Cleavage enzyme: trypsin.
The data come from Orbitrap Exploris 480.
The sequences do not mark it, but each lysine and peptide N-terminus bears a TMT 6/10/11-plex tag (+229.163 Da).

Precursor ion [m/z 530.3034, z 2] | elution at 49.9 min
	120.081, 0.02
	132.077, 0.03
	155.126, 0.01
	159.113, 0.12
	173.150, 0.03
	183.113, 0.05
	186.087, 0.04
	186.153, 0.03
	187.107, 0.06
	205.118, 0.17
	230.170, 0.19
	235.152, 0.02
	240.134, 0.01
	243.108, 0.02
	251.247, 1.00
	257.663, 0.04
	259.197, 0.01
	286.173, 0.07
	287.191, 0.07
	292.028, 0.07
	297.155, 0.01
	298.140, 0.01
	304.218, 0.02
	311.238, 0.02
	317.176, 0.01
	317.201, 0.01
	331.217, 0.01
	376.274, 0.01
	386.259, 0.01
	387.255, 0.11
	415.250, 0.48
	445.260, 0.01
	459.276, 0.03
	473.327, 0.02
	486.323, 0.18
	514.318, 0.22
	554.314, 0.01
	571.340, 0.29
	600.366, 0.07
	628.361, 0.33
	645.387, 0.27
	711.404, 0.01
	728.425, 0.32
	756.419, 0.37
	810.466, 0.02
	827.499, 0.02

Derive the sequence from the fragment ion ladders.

Precursor at m/z 530.3034 and 2+, hence neutral mass 1058.592 Da.

Take a proton (1.007) as the start and read the b series from the N-terminus:
b1 287.191: +286.184 = G with the terminal +229.16
b2 415.250: +128.059 = Q
b3 514.318: +99.068 = V
b4 571.340: +57.022 = G
b5 628.361: +57.021 = G
b6 756.419: +128.058 = Q
The whole peptide (MH+ - H2O) lies 285.17 above the last b ion, matching a gap, not read here

That gives GQVGGQ<285.17>; these steps do not settle the rest.

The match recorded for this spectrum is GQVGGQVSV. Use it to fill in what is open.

Gap 285.17 -> VSV (285.169)
Peptide mass: 1058.592 Da (calculated).

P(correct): 0.99
Explained peaks:
186.087,internal-GQ
187.107,y2-H2O
205.118,y2
230.170,tag ion
243.108,internal-GGQ
259.197,a1
286.173,y3-H2O
287.191,b1
387.255,a2
415.250,b2
486.323,a3
514.318,b3
554.314,b4-NH3
571.340,b4
600.366,a5
628.361,b5
728.425,a6
756.419,b6